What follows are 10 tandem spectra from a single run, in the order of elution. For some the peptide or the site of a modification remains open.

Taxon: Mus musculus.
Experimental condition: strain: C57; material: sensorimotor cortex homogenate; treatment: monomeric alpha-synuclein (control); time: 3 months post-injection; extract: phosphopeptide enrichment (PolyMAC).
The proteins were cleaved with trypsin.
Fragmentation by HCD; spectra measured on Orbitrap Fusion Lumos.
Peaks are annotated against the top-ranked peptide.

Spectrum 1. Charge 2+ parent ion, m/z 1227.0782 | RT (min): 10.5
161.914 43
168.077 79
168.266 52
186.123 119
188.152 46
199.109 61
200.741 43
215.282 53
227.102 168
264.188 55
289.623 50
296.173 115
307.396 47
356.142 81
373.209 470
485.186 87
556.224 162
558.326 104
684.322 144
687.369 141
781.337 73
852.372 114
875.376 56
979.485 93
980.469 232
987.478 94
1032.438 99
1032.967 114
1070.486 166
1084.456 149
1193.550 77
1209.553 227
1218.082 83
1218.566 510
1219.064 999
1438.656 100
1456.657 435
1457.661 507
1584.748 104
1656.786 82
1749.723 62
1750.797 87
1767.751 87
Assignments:
168.077 b2-H2O
186.123 int. GK
199.109 int. PE-CO
227.102 int. PE
296.173 b3-H2O
373.209 y3
485.186 int. PEEE
556.224 int. PEEEA
558.326 y5
684.322 int. PEEEAK
687.369 y6
781.337 b7-NH3
852.372 b8-NH3
875.376 b16-NH3²⁺
979.485 b9-H2O
980.469 b9-NH3
987.478 y9
1070.486 y19²⁺
1218.082 precursor-H2O²⁺
1218.566 precursor-NH3²⁺
1219.064 precursor-NH3²⁺ isotope
1438.656 y13-H2O
1456.657 y13
1457.661 y13 isotope
1584.748 y14
Proposed peptide: QGKPEEEAKPDEQGQDEGKPEK (prob. 90%)

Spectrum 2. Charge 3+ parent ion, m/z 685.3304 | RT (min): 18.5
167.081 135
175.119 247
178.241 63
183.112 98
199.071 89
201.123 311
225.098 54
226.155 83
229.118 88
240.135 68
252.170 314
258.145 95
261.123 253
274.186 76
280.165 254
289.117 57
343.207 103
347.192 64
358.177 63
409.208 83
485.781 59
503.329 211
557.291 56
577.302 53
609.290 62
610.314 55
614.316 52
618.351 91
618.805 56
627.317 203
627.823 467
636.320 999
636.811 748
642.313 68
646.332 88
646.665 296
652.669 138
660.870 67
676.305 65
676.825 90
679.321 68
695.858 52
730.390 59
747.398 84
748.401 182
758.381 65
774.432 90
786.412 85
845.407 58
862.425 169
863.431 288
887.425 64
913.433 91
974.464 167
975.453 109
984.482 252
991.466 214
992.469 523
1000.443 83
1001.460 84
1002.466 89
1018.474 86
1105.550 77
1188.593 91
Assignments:
201.123 a2
229.118 b2
258.145 y2-H2O
347.192 y3
485.781 y9²⁺
557.291 y5-H2O
609.290 y16³⁺
642.313 b6-H2O
646.332 y6
652.669 precursor-H3PO4³⁺
679.321 precursor-H2O³⁺
774.432 y7
913.433 y16²⁺
Proposed peptide: EVSSKEEQS[+79.9663]PVKAEVAEK (prob. 40%); or EVS[+79.9663]SKEEQSPVKAEVAEK (prob. 25%); or EVSS[+79.9663]KEEQSPVKAEVAEK (prob. 25%)
The fragments leave the site open.

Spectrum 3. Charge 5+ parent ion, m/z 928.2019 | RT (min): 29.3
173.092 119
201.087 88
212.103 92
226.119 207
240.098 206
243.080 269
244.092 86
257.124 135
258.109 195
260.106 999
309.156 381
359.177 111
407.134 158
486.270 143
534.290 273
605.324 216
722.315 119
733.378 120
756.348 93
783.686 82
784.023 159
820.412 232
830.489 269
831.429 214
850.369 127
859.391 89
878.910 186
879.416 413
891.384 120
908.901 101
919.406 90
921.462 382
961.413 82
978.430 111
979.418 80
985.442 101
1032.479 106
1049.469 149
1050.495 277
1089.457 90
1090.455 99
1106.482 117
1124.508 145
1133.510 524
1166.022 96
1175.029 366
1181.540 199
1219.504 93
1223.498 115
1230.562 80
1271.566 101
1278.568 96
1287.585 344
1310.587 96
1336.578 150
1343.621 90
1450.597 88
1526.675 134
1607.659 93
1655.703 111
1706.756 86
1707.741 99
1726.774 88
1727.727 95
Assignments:
173.092 int. AE-CO
201.087 int. AE
226.119 int. QP
240.098 int. QE-H2O
243.080 b2-NH3
244.092 int. DQ
257.124 int. QQ
258.109 int. QE
260.106 b2
359.177 b3
407.134 int. PQT[+79.9663]
534.290 y5
605.324 y6
722.315 int. PHTEEQ
733.378 y7
820.412 y8
891.384 y24³⁺
919.406 y17-NH3²⁺
921.462 y9
1032.479 y10-H2O
1049.469 y19²⁺
1050.495 y10
1124.508 y21-H2O²⁺
1133.510 y21²⁺
1175.029 y22-H3PO4²⁺
1181.540 y11
1287.585 y24-H3PO4²⁺
1310.587 y12
1336.578 y24²⁺
1526.675 y14
1655.703 y15
1726.774 y16
Proposed peptide: MQVDQEEPHTEEQQQQPQT[+79.9663]PAENKAESEEMETSQAGSKDK (prob. 90%)

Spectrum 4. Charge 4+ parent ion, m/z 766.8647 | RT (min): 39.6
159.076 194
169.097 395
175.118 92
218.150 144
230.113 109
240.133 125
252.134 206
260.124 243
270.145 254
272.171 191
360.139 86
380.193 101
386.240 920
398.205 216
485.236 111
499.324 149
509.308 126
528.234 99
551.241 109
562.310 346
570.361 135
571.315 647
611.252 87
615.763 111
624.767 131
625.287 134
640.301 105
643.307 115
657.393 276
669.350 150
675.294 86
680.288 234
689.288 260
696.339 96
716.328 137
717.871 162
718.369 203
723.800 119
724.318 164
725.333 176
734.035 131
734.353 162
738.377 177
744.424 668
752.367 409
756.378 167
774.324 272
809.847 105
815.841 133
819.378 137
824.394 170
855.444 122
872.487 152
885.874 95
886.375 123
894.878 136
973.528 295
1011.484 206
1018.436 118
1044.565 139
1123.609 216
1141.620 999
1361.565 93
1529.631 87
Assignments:
159.076 b2
169.097 int. PA
218.150 y2
230.113 int. TQ
240.133 int. PAA
252.134 int. ATP-H2O
260.124 b3
270.145 int. ATP
360.139 int. TEE
386.240 y4
398.205 int. PATQ
485.236 int. PATQS
499.324 y5
562.310 y12-H2O²⁺
570.361 y6
571.315 y12²⁺
657.393 y7
744.424 y8
809.847 b16-H2O²⁺
872.487 y9
973.528 y10
1011.484 b11-H3PO4
1044.565 y11
1123.609 y12-H2O
1141.620 y12
1361.565 b14-NH3
Proposed peptide: SATPATDGRAT[+79.9663]PATEESTVPATQSSALPAAK (prob. 60%); or SATPAT[+79.9663]DGRATPATEESTVPATQSSALPAAK (prob. 15%); or something else (prob. 25%)
The fragments leave the site open.

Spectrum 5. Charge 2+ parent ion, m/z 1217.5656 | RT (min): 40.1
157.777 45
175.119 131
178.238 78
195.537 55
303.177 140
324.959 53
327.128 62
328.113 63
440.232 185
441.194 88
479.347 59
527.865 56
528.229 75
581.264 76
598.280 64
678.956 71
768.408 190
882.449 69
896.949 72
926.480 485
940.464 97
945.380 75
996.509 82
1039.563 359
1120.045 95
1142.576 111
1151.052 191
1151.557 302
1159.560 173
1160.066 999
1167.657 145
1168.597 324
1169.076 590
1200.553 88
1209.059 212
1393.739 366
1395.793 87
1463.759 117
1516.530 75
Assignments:
175.119 y1
303.177 y2
327.128 b3-H2O
328.113 b3-NH3
440.232 y3
441.194 b4-NH3
528.229 b5-NH3
598.280 b6-H2O
768.408 y6
926.480 y8
996.509 y18-H3PO4²⁺
1039.563 y9
1167.657 y10
1209.059 precursor-NH3²⁺
Proposed peptide: QSELSAEES[+79.9663]PEKLGTSQLHQR (prob. 85%); or something else (prob. 15%)

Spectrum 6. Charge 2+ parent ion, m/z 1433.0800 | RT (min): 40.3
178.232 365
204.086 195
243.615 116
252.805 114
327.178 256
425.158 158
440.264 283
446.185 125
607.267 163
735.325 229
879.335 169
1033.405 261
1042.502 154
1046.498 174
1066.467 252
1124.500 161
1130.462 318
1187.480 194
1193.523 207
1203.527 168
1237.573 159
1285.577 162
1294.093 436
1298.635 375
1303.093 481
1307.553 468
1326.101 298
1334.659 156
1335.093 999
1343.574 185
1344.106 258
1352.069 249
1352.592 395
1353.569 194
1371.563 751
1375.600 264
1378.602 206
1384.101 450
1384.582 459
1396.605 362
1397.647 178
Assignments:
327.178 b3-H3PO4
425.158 b3
440.264 b4-H3PO4
607.267 b5-H3PO4
735.325 b6-H3PO4
879.335 y7
1033.405 y9
1066.467 y10-CH4SO
1130.462 y10
1187.480 y11
1353.569 y13-H2O
1371.563 y13
1384.101 precursor-H3PO4²⁺
1396.605 b13-H3PO4
Proposed peptide: S[+79.9663]RTLS[+79.9663]QSSESGTLPSGPPGHTM[+15.9949]EVSC[+57.0215] (prob. 50%); or S[+79.9663]RTLSQSSESGT[+79.9663]LPSGPPGHTM[+15.9949]EVSC[+57.0215] (prob. 15%); or S[+79.9663]RTLSQSS[+79.9663]ESGTLPSGPPGHTM[+15.9949]EVSC[+57.0215] (prob. 5%); or S[+79.9663]RTLSQSSES[+79.9663]GTLPSGPPGHTM[+15.9949]EVSC[+57.0215] (prob. 5%); or something else (prob. 25%)
The fragments leave the site open.

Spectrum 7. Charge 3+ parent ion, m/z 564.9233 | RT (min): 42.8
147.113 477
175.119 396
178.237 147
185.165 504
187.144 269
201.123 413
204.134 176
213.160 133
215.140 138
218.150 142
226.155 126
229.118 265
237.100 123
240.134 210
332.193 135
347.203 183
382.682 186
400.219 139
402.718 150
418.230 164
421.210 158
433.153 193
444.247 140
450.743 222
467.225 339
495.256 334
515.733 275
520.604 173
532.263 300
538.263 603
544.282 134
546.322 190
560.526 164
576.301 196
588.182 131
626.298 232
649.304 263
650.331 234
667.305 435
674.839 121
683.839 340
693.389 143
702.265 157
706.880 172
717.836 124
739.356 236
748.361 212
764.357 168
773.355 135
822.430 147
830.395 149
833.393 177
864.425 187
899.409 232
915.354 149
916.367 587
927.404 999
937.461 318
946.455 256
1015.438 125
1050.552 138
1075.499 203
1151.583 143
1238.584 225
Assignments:
175.119 y1
201.123 a2
229.118 b2
382.682 y6²⁺
421.210 int. EKY
467.225 y3
532.263 precursor-H3PO4³⁺
538.263 y4
667.305 y5
683.839 y11-H3PO4²⁺
748.361 y12-H3PO4²⁺
764.357 y6
946.455 y8-H3PO4
1075.499 y9-H3PO4
Proposed peptide: VEKYEIS[+79.9663]PEAYER (prob. 99%)

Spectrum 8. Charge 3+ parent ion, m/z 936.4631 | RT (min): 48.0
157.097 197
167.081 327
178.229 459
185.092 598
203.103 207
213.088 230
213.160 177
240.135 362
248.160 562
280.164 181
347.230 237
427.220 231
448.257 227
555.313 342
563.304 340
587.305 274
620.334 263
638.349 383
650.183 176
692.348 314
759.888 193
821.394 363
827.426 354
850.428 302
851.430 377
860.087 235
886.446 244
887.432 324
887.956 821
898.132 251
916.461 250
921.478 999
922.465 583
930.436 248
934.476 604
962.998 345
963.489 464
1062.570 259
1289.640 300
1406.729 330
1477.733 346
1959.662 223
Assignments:
157.097 int. PS-CO
167.081 int. PS-H2O
185.092 int. PS
203.103 a2
213.088 b2-H2O
248.160 y2
347.230 y3
427.220 int. PSIE
555.313 int. PSIEK
563.304 y5
587.305 y10-NH3²⁺
692.348 y6
821.394 y7
916.461 y8-H2O
921.478 y17²⁺
934.476 y8
962.998 y18-H3PO4²⁺
1062.570 y9
1477.733 y13
Proposed peptide: ETPSIEKT[+79.9663]PPAVATDQKLEESEVTK (prob. 75%); or ET[+79.9663]PSIEKTPPAVATDQKLEESEVTK (prob. 10%); or something else (prob. 15%)
The fragments leave the site open.

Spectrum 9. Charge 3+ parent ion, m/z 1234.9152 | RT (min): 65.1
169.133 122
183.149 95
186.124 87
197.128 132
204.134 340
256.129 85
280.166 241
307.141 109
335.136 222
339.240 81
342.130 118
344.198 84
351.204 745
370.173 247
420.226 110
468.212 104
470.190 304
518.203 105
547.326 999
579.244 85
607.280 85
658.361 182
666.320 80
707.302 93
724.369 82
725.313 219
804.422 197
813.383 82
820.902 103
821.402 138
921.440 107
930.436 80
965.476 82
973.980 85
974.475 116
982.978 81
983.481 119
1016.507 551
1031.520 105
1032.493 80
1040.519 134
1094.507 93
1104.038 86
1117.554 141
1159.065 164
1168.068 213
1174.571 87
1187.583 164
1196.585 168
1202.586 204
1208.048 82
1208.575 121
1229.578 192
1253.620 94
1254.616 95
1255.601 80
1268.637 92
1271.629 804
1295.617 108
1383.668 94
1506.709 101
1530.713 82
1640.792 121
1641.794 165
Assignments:
169.133 int. PV-CO
186.124 y2-H2O
197.128 int. PV
204.134 y2
256.129 int. PGT
339.240 int. PLK
342.130 int. PDE
344.198 int. PVF
351.204 y3
370.173 int. PGSQ
468.212 int. PGTPD
470.190 int. PDEQ
547.326 y5
658.361 y6-NH3
804.422 y7
820.902 y16²⁺
821.402 y16²⁺ isotope
982.978 b19-H3PO4²⁺
983.481 b19-H3PO4²⁺ isotope
1016.507 y9
1117.554 y10
1174.571 y11
1208.048 b23-NH3²⁺
1253.620 y12-H2O
1254.616 y12-H2O isotope
1271.629 y12
1640.792 y16
1641.794 y16 isotope
Proposed peptide: EGS[+79.9663]PLKEESLAREDSPLGSPGSQPGTPDEQPVFGK (prob. 45%); or EGSPLKEESLAREDS[+79.9663]PLGSPGSQPGTPDEQPVFGK (prob. 20%); or EGSPLKEESLAREDSPLGS[+79.9663]PGSQPGTPDEQPVFGK (prob. 15%); or EGSPLKEES[+79.9663]LAREDSPLGSPGSQPGTPDEQPVFGK (prob. 5%)
The fragments leave the site open.

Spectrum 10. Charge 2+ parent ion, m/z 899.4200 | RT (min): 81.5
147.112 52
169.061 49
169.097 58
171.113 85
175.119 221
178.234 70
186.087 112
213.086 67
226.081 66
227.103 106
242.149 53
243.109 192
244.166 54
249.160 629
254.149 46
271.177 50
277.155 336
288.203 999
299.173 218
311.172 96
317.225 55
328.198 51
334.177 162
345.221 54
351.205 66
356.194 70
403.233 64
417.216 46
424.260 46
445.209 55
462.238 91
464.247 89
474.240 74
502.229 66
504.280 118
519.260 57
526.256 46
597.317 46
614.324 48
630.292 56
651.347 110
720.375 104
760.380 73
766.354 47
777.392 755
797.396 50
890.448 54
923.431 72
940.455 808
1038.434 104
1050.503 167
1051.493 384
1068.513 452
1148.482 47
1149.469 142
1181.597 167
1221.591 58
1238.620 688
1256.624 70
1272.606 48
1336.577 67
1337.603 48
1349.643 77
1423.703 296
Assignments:
171.113 int. LG
175.119 y1
186.087 int. GQ
242.149 int. LQ
243.109 int. GQG
249.160 a2
271.177 y2-NH3
277.155 b2
288.203 y2
299.173 int. LGQ
334.177 b3
356.194 int. LGQG
403.233 y3
445.209 b4-NH3
462.238 b4
502.229 b5-NH3
504.280 y4
519.260 b5
614.324 b6-H2O
651.347 y5
720.375 y6-H3PO4
777.392 y7-H3PO4
940.455 y8-H3PO4
1038.434 y8
1068.513 y9-H3PO4
1148.482 y9-H2O
1149.469 y9-NH3
1181.597 y10-H3PO4
1238.620 y11-H3PO4
1336.577 y11
1423.703 y13-H3PO4
Proposed peptide: YLGQGLQYGS[+79.9663]FTDLR (prob. 99%)